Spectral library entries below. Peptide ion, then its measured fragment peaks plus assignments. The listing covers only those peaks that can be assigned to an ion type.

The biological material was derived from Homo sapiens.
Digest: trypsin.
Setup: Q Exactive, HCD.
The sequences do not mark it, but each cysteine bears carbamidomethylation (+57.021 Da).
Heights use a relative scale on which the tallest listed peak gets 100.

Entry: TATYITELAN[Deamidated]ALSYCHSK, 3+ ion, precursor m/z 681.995
[102.055,23.05] imm. E
[110.071,34.34] imm. H
[129.102,59.87] y_1-H2O
[130.086,18.73] y_1-NH3
[133.043,10.22] imm. C(cam)
[136.075,86.08] imm. Y
[145.097,100.00] a_2
[147.112,36.63] y_1
[155.081,13.09] b_2-H2O
[173.091,76.97] b_2
[234.146,10.72] y_2
[256.128,29.87] b_3-H2O
[274.140,22.56] b_3
[326.169,21.29] internal ITE-H2O
[344.181,31.19] internal ITE
[371.199,24.43] y_3
[378.201,9.42] internal TYI
[419.191,17.96] b_4-H2O
[531.233,18.34] y_4
[694.291,12.68] y_5
[697.318,10.30] y_12++
[762.359,10.03] b_7-H2O
[781.326,36.54] y_6
[894.412,27.60] y_7
[965.446,17.39] y_8
[1080.471,31.74] y_9
[1151.512,22.86] y_10
[1152.512,29.77] y_10 M+1
Probability: 99%